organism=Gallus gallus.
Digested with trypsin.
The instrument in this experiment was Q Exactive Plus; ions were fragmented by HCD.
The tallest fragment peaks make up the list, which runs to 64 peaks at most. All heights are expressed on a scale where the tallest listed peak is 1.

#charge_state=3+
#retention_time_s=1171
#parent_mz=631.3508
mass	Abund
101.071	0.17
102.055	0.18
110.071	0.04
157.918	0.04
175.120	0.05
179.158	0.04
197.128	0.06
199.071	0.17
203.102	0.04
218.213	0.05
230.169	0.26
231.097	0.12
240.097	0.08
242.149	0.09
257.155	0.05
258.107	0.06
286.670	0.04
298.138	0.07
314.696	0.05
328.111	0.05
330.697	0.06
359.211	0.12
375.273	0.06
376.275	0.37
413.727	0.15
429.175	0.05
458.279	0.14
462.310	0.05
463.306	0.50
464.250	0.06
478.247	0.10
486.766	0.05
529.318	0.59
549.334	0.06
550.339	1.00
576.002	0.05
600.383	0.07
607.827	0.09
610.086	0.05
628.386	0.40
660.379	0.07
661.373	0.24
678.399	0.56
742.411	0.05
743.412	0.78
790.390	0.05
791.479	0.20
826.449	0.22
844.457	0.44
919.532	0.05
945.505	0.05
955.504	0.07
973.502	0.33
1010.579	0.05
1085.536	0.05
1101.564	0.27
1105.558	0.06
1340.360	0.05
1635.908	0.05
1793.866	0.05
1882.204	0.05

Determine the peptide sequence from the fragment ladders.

Precursor record: m/z 631.3508 | charge 3+ | neutral mass 1891.031 Da.

y ions: C-terminus first, starting mass water plus a proton (19.018):
y1 376.275: +357.257 = K(+229.16)
y2 463.306: +87.031 = S
y3 550.339: +87.033 = S
y4 678.399: +128.060 = Q
y5 791.479: +113.080 = L/I
y6 919.532: +128.053 = Q
MH+ minus the last y ion: 972.51 = a gap (residues unknown)

b series | from N-terminus | start H+ (1.007):
b1 359.211: +358.204 = E with the terminal +229.16
b2 458.279: +99.068 = V
b3 529.318: +71.039 = A
b4 628.386: +99.068 = V
b5 743.412: +115.026 = possibly D
b6 844.457: +101.045 = T
b7 973.502: +129.045 = E
b8 1101.564: +128.062 = Q

Partial sequence: [+229.1629]-EVAV[115.026]TEQLQSSK[+229.1629]. L stands for leucine or isoleucine, which have the same mass.

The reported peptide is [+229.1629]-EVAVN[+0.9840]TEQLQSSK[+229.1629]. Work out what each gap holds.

N[+0.9840] weighs 115.027, for the gap of 115.026.
Total: 1891.030 Da calculated, 1891.031 Da from the precursor.

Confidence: 99%
Ions assigned: 101.071 immonium Q; 102.055 immonium E; 203.102 internal TE-28; 230.169 whole tag; 231.097 internal TE; 240.097 internal EQ-18; 242.149 internal QL; 258.107 internal EQ; 330.697 y4-18(2+); 359.211 b1; 376.275 y1; 458.279 b2; 463.306 y2; 529.318 b3; 550.339 y3; 628.386 b4; 660.379 y4-18; 661.373 y4-17; 678.399 y4; 743.412 b5; 791.479 y5; 826.449 b6-18; 844.457 b6; 919.532 y6; 945.505 a7; 973.502 b7; 1101.564 b8